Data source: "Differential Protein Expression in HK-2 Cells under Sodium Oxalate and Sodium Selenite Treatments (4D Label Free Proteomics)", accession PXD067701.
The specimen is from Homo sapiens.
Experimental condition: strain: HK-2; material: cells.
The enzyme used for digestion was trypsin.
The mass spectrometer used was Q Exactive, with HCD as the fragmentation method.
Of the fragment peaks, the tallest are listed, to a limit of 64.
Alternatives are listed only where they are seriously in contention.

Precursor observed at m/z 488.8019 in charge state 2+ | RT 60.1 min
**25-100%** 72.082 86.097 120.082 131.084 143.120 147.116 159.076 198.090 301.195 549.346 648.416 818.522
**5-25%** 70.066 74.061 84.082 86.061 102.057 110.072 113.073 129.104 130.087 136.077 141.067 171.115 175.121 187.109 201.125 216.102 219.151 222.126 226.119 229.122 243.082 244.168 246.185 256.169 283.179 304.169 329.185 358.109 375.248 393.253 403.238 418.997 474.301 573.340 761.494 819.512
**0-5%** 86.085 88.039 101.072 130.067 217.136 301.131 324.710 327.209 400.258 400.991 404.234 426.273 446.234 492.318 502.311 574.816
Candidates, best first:
1. GTGIVGVFVK [confident]
Modifications: none; Share of listed intensity explained: 71%; Cleavages seen: 8 of 9; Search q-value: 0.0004; Protein: PDZ and LIM domain protein 1 (PDLIM1, O00151); Cleavage: one end was not made by the enzyme; Residues whose order the peaks leave open: G1-T2
Peak identities: 147.116 -> y1, 246.185 -> y2, 393.253 -> y3, 492.318 -> y4, 549.346 -> y5, 648.416 -> y6, 324.710 -> y6^2, 761.494 -> y7, 818.522 -> y8, 159.076 -> b2, 216.102 -> b3, 329.185 -> b4, 129.104 -> y1-H2O, 130.087 -> y1-NH3, 141.067 -> b2-H2O, 198.090 -> b3-H2O, 131.084 -> a2, 143.120 -> GI-CO internal, 171.115 -> GI internal, 256.169 -> VGV internal, 304.169 -> GVF internal, 403.238 -> VGVF internal, 72.082 -> imm. V, 74.061 -> imm. T, 84.082 -> imm. K-NH3, 86.097 -> imm. L/I, 120.082 -> imm. F